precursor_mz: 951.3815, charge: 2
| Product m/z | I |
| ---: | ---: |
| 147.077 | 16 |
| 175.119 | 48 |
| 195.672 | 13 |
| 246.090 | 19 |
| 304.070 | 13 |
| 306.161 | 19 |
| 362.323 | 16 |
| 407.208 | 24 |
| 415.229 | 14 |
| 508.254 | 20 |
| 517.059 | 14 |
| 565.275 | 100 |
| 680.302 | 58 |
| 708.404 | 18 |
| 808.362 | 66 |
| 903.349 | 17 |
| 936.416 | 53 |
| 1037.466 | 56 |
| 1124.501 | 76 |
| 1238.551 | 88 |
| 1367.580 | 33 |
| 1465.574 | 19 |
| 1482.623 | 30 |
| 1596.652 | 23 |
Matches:
1. SSMNDENSTQQDGTTMR, probability 99%
Mods: none
Error: -2.2 ppm
Cleavages seen: 14 of 16
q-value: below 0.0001
Observed mass: 1900.748 Da
Order taken from the database: S1-M3
Identified fragments:
175.119,y(1)
306.161,y(2)
407.208,y(3)
508.254,y(4)
565.275,y(5)
680.302,y(6)
808.362,y(7)
936.416,y(8)
1037.466,y(9)
1124.501,y(10)
1238.551,y(11)
1367.580,y(12)
1482.623,y(13)
1596.652,y(14)
1465.574,y(13)-17
147.077,a(2)
246.090,int. MN

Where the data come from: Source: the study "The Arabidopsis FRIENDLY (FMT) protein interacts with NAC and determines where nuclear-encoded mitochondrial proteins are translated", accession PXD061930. The sample was taken from Arabidopsis thaliana. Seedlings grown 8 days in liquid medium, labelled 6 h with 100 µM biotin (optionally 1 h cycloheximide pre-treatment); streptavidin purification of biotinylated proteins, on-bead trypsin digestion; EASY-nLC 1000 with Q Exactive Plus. Recorded for this sample: material: seedlings; time: 8 days growth, 6 h biotin labelling; medium: liquid medium; extract: streptavidin-purified biotinylated proteins, on-bead trypsin digest. Digest: trypsin. Run on Q Exactive Plus.